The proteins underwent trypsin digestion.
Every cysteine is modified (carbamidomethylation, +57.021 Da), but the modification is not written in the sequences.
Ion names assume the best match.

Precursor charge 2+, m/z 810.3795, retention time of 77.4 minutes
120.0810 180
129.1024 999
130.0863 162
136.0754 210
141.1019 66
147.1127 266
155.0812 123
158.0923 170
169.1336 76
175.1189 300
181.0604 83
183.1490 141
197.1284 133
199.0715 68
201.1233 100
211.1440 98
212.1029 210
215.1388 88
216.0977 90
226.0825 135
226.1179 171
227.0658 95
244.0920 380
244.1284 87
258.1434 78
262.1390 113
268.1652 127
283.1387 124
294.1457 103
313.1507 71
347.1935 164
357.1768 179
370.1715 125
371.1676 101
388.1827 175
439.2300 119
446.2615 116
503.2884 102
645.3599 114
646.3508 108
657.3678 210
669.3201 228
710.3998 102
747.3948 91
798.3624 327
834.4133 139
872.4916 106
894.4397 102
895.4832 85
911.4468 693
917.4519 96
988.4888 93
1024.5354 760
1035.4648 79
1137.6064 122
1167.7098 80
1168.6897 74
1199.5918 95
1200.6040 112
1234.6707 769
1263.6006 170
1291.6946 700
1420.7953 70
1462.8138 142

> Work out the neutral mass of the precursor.
Neutral mass = 2 × (m/z − 1.00728) = 1618.744 Da.

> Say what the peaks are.
147.1127 y1 +K; 347.1935 y3 +AE; 446.2615 y4 +V; 646.3508 y6 +AE; 747.3948 y7 +T; 834.4133 y8 +S; 1263.6006 y12; 244.0920 b2 +QD; 357.1768 b3 +L; 129.1024 y1-H2O; 130.0863 y1-NH3; 258.1434 y2-H2O; 1035.4648 y10-NH3; 1199.5918 y12-CH4SO; 226.0825 b2-H2O; 227.0658 b2-NH3; 216.0977 a2; 1200.6040 y12-CH4SO M+1

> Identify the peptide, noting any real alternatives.
QDLPNAM(ox)STAEVAEK
Probability correct: 99%
Not ruled out: nothing close